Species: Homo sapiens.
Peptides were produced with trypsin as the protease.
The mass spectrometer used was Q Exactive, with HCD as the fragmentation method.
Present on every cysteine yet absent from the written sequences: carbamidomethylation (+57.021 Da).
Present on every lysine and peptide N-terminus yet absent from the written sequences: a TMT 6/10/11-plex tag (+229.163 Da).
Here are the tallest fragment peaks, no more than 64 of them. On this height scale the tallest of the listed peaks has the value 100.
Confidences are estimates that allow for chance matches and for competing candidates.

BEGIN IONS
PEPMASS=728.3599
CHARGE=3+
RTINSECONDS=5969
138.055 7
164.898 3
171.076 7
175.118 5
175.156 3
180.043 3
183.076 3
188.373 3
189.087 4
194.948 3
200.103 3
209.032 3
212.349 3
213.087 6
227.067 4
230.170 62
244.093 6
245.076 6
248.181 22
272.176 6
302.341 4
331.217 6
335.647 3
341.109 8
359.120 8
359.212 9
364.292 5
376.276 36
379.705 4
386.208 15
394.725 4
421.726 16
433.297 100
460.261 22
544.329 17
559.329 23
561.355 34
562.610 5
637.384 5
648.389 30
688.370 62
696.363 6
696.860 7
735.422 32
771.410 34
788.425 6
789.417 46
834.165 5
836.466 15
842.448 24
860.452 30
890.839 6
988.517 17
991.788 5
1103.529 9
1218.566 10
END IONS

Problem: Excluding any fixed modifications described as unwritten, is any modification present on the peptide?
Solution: Modifications to report: none.

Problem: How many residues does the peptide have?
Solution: 16 residues in total.

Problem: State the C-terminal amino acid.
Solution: Residue: lysine (K).

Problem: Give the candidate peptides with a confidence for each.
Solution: ETVETAQDDETSSQGK
Reliability: 0.99

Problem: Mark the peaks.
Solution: 171.076 is int. TS-H2O; 189.087 is int. TS; 200.103 is int. AQ; 227.067 is int. DE-H2O; 230.170 is cleaved tag; 244.093 is int. QD; 245.076 is int. DE; 331.217 is a1; 359.120 is int. QDD; 359.212 is b1; 376.276 is y1; 433.297 is y2; 460.261 is b2; 544.329 is y3-NH3; 559.329 is b3; 561.355 is y3; 648.389 is y4; 688.370 is b4; 735.422 is y5; 771.410 is b5-H2O; 789.417 is b5; 836.466 is y6; 842.448 is b6-H2O; 860.452 is b6; 988.517 is b7; 1103.529 is b8; 1218.566 is b9

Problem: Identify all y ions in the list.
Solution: y1, y2, y3, y4, y5 and y6.

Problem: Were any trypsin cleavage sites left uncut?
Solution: None present.